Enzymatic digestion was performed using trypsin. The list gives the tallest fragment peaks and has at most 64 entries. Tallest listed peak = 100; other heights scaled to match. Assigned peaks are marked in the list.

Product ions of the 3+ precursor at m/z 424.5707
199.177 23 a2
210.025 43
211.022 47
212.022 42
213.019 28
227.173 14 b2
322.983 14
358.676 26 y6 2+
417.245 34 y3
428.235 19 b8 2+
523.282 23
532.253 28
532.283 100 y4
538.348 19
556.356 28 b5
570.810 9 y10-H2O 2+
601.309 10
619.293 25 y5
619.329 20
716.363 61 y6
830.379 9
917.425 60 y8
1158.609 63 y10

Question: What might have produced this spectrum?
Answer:
1. ILKSNPSDLER (confident)